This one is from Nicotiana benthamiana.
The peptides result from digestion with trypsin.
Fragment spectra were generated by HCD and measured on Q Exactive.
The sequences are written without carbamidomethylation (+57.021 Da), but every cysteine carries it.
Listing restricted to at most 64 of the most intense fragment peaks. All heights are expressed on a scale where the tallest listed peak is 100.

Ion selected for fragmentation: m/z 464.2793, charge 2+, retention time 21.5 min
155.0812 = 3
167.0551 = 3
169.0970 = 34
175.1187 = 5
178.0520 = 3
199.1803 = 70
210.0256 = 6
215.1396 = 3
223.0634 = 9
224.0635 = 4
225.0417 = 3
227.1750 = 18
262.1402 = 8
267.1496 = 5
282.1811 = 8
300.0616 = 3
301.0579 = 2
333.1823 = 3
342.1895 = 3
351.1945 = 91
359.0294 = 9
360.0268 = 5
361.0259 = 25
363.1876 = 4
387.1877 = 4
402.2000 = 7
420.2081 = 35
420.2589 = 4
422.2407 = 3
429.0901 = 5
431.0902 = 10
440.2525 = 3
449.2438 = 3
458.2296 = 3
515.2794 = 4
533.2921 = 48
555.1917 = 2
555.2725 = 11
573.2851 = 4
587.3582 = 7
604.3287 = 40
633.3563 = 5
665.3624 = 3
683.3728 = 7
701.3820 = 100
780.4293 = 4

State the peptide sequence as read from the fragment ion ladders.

Precursor m/z 464.2793 at 2+ works out to 926.544 Da neutral mass.

y ions, from the C-terminus, starting at water plus a proton (19.018):
y2 262.1402: +243.1224 = possibly D + K, or R + S
y3 363.1876: +101.0474 = T
y4 420.2081: +57.0205 = G
y5 533.2921: +113.0840 = L/I
y6 604.3287: +71.0366 = A
y7 701.3820: +97.0533 = P
Subtract the last y ion from the whole peptide (MH+): 226.17 = perhaps L/I + L/I

Together the steps give [gap 226.17]PALGT[gap 243.1224], with each open stretch written as its mass. Leu and Ile weigh the same, so both are written L.

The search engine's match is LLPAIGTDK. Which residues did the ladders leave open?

226.17 Da is LL, whose residues add up to 226.168.
243.1224 Da is DK, whose residues add up to 243.122.
Calculated mass 926.544 Da; observed 926.544 Da.

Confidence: 0.99
Ions assigned: 262.1402 -> y2, 363.1876 -> y3, 420.2081 -> y4, 533.2921 -> y5, 267.1496 -> y5++, 604.3287 -> y6, 701.3820 -> y7, 351.1945 -> y7++, 227.1750 -> b2, 402.2000 -> y4-H2O, 515.2794 -> y5-H2O, 683.3728 -> y7-H2O, 342.1895 -> y7-H2O++, 199.1803 -> a2, 169.0970 -> internal-PA, 282.1811 -> internal-LPA, 387.1877 -> internal-IGTD, 440.2525 -> internal-PAIGT, 555.2725 -> internal-PAIGTD